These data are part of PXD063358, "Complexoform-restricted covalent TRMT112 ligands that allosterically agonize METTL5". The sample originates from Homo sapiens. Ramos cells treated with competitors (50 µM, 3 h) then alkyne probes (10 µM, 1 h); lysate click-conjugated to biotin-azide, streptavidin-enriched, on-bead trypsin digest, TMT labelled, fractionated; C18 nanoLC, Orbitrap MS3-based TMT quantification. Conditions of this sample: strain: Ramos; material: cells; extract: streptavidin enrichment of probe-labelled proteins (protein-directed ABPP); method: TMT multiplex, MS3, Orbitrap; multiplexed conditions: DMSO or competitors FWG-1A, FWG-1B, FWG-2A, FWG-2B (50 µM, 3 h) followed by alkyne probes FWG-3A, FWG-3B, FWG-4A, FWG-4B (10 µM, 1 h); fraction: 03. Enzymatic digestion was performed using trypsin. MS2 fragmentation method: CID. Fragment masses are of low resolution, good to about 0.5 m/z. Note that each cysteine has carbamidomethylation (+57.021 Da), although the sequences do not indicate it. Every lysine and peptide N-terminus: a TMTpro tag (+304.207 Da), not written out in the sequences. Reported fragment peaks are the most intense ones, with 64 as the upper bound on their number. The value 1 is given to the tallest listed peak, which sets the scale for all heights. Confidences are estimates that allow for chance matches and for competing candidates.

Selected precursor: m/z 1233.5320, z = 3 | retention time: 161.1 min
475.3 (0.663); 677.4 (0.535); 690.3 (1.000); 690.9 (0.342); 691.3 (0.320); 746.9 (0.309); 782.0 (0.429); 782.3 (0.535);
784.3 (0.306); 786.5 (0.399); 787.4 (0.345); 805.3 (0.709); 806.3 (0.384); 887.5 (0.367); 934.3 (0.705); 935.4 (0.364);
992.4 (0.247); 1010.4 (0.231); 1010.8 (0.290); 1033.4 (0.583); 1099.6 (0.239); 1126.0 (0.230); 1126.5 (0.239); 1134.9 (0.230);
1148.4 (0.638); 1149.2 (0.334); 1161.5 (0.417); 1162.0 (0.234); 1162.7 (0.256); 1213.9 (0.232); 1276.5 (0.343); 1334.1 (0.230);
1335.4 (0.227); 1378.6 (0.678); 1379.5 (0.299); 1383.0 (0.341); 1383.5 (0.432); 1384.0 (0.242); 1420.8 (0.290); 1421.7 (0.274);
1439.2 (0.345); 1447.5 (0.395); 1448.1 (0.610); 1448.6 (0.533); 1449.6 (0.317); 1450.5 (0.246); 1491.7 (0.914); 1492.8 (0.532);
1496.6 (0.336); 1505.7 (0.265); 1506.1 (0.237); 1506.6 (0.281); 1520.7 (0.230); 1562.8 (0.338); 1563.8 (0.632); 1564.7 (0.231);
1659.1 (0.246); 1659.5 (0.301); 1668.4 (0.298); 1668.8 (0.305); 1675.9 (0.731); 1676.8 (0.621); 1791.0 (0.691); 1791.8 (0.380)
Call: GLPDVTDCEEAALDDLCAAETDVEDPEVECG
Certainty: 99%
Molecular formula: C144[13C]7H237N35[15N]2O64S3
Calculated mass: 3697.5766 Da
Cleavages seen: 17 of 30
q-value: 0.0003
Order not fixed by the main ion series: G1-L2, P3-V5, D7-E10, D15-L16, E20-T21, P26-G31
Assignments: 690.3: y6; 805.3: y7; 934.3: y8; 1033.4: y9; 1148.4: y10; 1378.6: y12; 1449.6: y13; 1520.7: y14; 475.3: b2; 786.5: b5; 887.5: b6; 1420.8: b10; 1491.7: b11; 1562.8: b12; 1675.9: b13; 1791.0: b14; 1010.4: b16(2+); 1161.5: b19(2+); 1276.5: b21(2+); 1334.1: b22(2+); 1383.5: b23(2+); 1448.1: b24(2+); 1505.7: b25(2+); 806.3: y7 M+1; 935.4: y8 M+1; 1149.2: y10 M+1; 1379.5: y12 M+1; 1421.7: b10 M+1; 1450.5: y13 M+1; 1492.8: b11 M+1; 1676.8: b13 M+1; 1791.8: b14 M+1